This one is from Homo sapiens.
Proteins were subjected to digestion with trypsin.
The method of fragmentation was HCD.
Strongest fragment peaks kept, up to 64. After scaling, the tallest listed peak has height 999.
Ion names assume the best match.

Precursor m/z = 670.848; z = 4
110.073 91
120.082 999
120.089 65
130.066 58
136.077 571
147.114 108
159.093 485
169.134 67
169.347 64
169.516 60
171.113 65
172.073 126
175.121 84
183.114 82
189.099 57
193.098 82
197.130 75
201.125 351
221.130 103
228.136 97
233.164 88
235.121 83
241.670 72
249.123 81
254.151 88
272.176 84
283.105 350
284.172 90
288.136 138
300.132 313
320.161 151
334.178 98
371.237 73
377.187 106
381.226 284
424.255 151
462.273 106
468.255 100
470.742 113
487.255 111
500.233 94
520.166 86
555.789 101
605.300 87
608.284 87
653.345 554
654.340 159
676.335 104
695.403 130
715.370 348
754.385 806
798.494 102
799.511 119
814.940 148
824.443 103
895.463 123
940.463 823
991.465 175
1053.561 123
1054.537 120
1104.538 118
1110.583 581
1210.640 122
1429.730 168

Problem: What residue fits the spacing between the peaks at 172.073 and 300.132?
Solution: Difference 128.059, in line with glutamine (Q) (residue mass 128.059).

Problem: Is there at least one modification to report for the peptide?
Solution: No, none to report.

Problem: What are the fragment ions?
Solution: Imm-H at 110.073, Imm-F at 120.082, Imm-Y at 136.077, y1 at 147.114, Imm-W at 159.093, internal IG at 171.113, b2 at 172.073, internal FT-CO at 221.130, internal PH at 235.121, internal FT at 249.123, b3-NH3 at 283.105, y2 at 284.172, internal WT at 288.136, b3 at 300.132, internal AFT at 320.161, internal IGY at 334.178, internal AFTG at 377.187, y3 at 381.226, y4 at 468.255, y8^2+ at 470.742, y10^2+ at 555.789, y6 at 653.345, y13^2+ at 715.370, y7 at 754.385, y8 at 940.463, b10 at 991.465, y9 at 1053.561, y10 at 1110.583, y13 at 1429.730

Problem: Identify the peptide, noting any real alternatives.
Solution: {"NGQIAFTGTTFIGYVGLWTGQSPHK": "99%"}

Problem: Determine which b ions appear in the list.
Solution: b2, b3 and b10.

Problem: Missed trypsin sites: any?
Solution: Missed cleavages: none.